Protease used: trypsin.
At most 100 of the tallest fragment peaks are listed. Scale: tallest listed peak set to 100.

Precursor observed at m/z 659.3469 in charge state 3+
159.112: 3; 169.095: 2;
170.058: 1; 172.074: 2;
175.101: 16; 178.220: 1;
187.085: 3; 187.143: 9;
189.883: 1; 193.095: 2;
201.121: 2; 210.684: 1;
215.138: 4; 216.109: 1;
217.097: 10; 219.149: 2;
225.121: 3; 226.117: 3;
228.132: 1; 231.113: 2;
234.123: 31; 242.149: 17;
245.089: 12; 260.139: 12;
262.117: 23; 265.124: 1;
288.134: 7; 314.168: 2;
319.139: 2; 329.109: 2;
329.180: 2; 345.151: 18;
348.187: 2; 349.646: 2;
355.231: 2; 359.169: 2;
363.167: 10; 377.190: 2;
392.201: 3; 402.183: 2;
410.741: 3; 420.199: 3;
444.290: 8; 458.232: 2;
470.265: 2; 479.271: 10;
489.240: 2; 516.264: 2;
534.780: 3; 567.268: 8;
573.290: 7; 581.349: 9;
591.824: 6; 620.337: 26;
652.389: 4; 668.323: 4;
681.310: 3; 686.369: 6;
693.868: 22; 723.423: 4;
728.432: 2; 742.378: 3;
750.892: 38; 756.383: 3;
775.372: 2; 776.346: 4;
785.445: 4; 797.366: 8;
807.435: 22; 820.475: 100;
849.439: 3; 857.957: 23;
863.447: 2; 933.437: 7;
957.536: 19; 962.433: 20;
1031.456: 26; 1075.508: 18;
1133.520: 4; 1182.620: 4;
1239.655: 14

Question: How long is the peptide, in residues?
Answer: Residue count: 18.

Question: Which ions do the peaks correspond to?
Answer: {"y4": 444.290, "y5": 581.349, "y6": 652.389, "y7": 723.423, "y8": 820.475, "y8^2": 410.741, "y9": 957.536, "y9^2": 479.271, "y11^2": 591.824, "y12": 1239.655, "y12^2": 620.337, "y13^2": 693.868, "y14^2": 750.892, "y15^2": 807.435, "y16^2": 857.957, "b2": 262.117, "b3": 363.167, "y10-NH3^2": 534.780, "y14-NH3^2": 742.378, "y16-NH3^2": 849.439, "b2-NH3": 245.089, "b3-H2O": 345.151, "b4-H2O": 458.232, "a2": 234.123, "internal PA": 169.095, "internal TL-CO": 187.143, "internal TL": 215.138, "internal PQ": 226.117, "internal LN": 228.132, "internal NFG": 319.139, "internal TLN": 329.180, "internal HPAA": 377.190, "internal GPQH": 420.199}

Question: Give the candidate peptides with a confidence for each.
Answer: NFTLNFGPQHPAAHGVLR
P(correct): 99%

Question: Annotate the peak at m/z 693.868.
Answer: The ion at m/z 693.868 is y13^2, corresponding to the last 13 residues (FGPQHPAAHGVLR), charge 2+.